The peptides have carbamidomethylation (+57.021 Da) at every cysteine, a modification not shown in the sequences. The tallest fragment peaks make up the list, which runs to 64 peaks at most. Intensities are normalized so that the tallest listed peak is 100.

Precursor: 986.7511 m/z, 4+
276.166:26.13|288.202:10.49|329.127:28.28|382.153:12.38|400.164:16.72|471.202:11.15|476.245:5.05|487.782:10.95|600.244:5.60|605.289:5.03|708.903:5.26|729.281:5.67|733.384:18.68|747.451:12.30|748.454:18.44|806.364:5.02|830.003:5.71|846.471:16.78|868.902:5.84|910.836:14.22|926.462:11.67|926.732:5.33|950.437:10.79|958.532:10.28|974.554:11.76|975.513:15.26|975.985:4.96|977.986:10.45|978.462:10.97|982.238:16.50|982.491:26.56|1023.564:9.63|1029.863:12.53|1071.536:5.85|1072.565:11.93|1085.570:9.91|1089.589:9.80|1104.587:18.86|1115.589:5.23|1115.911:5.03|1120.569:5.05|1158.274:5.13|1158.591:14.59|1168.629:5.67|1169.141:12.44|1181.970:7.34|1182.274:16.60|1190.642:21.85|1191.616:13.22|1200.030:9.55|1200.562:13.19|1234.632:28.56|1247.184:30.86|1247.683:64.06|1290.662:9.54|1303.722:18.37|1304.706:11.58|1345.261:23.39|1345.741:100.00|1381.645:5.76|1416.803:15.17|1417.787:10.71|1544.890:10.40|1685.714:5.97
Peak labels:
y2 +TR	276.166
y4 +AE	476.245
y5 +E	605.289
y6 +K	733.384
y7 +L	846.471
y8 +K	974.554
y8++	487.782
y9 +D	1089.589
y10 +T	1190.642
y11 +L	1303.722
y12 +I	1416.803
y12++	708.903
y13 +K	1544.890
y16++ +EEI	958.532
y18++ +YE	1104.587
y19++ +K	1168.629
y21++ +ED	1290.662
b16++	950.437
b20++	1200.562
y9-NH3	1072.565
y22-H2O++	1345.741
prec-H2O++++	982.238
prec-NH3++++	982.491
Matches:
1. SLEAQ(+0.98)AEKYSQKEDKYEEEIKILTDKLKEAETR (low, 50%)
2. SLEAQAEKYSQ(+0.98)KEDKYEEEIKILTDKLKEAETR (low, 40%)
3. SLEAQAEKYSQKEDKYEEEIKILTDKLKEAETR via the M+1 peak (very low, 10%)
Protein: Tropomyosin alpha-3 chain (TPM3, P06753)
Taxon: Homo sapiens

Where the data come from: The biological material was derived from Homo sapiens. Sample details: clinical group: rheumatoid arthritis; material: CD14+ monocytes; method: LC-MS/MS Q Exactive. The sample was digested using trypsin. Fragmentation was done with HCD.